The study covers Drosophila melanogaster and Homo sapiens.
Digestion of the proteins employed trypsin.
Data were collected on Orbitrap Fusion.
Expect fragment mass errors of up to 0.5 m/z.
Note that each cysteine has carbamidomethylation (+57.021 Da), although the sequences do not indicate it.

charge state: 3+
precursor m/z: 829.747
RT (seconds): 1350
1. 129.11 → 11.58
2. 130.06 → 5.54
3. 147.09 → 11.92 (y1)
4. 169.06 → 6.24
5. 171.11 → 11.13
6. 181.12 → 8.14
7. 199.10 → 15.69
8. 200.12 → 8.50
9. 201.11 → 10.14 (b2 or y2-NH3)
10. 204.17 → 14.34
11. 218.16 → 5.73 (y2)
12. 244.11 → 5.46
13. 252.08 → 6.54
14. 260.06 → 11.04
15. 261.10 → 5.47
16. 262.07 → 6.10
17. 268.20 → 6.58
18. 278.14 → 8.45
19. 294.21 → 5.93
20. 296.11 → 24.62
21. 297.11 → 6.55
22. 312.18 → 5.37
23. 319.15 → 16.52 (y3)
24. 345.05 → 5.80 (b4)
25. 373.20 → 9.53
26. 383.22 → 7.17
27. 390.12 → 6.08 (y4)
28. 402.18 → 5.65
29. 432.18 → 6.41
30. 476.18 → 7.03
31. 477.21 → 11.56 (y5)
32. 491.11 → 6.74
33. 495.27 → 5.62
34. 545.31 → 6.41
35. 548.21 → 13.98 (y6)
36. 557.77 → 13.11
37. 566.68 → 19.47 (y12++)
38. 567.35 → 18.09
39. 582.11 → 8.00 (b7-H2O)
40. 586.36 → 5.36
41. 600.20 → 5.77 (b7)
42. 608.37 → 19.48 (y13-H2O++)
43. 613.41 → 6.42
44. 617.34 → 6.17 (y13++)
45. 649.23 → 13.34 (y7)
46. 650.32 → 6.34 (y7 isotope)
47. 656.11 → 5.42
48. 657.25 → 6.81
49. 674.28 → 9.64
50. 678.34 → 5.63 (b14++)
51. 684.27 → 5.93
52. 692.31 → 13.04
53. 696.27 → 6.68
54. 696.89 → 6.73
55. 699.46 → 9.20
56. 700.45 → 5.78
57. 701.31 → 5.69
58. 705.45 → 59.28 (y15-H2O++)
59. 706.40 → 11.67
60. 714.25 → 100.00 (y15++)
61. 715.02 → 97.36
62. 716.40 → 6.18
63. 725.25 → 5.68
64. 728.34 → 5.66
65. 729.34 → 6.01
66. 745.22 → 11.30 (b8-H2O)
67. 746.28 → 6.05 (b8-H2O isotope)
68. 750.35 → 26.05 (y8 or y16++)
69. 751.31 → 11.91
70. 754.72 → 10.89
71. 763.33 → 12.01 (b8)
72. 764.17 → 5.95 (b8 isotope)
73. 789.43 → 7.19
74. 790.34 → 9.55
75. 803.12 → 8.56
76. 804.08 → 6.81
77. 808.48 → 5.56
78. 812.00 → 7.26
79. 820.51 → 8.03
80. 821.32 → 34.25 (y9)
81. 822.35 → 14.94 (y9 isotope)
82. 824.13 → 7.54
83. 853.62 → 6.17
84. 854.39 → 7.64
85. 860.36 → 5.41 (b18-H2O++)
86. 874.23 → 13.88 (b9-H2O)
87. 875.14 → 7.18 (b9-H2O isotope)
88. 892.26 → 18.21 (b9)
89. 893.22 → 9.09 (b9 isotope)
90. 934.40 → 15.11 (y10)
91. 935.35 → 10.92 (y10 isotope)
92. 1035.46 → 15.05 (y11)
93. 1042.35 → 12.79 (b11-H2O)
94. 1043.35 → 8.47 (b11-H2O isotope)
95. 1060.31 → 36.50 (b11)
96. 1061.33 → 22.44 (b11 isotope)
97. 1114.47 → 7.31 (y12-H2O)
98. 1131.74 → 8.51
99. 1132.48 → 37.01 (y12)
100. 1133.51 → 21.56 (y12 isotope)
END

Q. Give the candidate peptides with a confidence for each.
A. {"AEGSGPTYEPAPPTPTLATTASATAK": "99%"}

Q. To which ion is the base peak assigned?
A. For m/z 714.25, the assignment is y15++: the last 15 residues (PPTPTLATTASATAK), charge 2+.

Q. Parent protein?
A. Nucleoporin seh1 (Nup44A, Q7K2X8, Drosophila melanogaster), residues 315 to 340.

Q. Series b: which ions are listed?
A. b4, b7, b8, b9, b11 and b14.